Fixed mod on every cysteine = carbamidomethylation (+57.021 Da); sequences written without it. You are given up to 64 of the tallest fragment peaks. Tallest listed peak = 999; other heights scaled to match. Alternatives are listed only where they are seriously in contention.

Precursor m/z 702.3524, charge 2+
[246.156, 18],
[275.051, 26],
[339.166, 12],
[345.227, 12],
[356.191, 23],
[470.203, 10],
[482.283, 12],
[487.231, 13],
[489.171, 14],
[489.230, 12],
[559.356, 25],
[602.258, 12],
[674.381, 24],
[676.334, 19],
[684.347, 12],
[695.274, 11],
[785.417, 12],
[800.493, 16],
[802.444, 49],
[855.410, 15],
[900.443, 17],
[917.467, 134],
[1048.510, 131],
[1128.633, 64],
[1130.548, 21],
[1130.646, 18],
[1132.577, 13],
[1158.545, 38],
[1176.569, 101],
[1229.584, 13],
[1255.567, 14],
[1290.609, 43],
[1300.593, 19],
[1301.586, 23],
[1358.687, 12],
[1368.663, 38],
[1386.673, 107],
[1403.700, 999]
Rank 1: LNQMDQDK[+86.0368]VAR
Probability correct: 0.90
Next best: none found
Modifications: hydroxyisobutyrylation on K8
Share of listed intensity explained: 79%
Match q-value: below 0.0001
Observed mass: 1402.690 Da
Labelled peaks: 246.156 [y2], 339.166 [b3-NH3], 345.227 [y3], 356.191 [b3], 470.203 [b4-NH3], 487.231 [b4], 559.356 [y4], 602.258 [b5], 674.381 [y5], 785.417 [y6-NH3], 802.444 [y6], 900.443 [y7-NH3], 917.467 [y7], 1048.510 [y8], 1130.548 [a9], 1158.545 [b9], 1176.569 [y9], 1229.584 [b10], 1290.609 [y10], 1403.700 [precursor]

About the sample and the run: Organism of origin: Mus musculus. Sample details: material: kidney. Proteolysis was carried out with trypsin. These spectra were measured on timsTOF Pro. Multiply charged fragments may be listed at their singly charged m/z, since the data were charge-deconvoluted.